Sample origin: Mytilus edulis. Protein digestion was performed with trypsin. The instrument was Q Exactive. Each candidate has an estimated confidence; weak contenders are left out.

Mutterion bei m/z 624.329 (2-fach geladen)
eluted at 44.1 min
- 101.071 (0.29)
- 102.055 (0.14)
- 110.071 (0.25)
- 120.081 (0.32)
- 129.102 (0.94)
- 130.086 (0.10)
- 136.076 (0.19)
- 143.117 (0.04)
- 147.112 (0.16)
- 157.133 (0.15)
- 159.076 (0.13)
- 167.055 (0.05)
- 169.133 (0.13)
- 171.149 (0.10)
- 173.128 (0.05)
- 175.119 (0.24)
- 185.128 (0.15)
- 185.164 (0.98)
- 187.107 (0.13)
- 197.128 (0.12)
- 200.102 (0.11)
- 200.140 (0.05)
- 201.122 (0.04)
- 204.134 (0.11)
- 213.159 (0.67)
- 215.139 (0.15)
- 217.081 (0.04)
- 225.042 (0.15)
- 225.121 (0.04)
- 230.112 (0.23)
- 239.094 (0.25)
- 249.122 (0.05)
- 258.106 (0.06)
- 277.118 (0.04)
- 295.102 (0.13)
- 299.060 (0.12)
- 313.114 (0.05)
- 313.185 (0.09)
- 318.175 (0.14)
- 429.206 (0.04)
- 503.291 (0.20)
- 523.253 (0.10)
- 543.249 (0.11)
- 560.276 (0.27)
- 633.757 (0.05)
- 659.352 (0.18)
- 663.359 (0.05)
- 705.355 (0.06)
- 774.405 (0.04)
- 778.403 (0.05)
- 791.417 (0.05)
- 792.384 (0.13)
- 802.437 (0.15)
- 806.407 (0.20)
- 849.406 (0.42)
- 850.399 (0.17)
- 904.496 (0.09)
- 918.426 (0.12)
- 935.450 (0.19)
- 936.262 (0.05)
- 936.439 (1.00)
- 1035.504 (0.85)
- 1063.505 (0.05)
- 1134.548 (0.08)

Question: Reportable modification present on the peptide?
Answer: No, there is none to report.

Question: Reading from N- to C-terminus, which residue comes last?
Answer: That is lysine (K).

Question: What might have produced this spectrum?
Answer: LAQEFVNQNGK - 90%

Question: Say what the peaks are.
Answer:
y1-H2O	129.102
imm F	120.081
imm Q	101.071
y5	560.276
y7	806.407
y8	935.450
y6	659.352
y1	147.112
b2	185.128
a2	157.133
imm E	102.055
y3	318.175
y2-NH3	187.107
y8-NH3	918.426
y2	204.134
y5-NH3	543.249
y1-NH3	130.086
y9-H2O^2	523.253
b3	313.185
y10	1134.548
y9	1063.505
y4-NH3	429.206

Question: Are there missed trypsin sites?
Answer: Missed cleavages: none.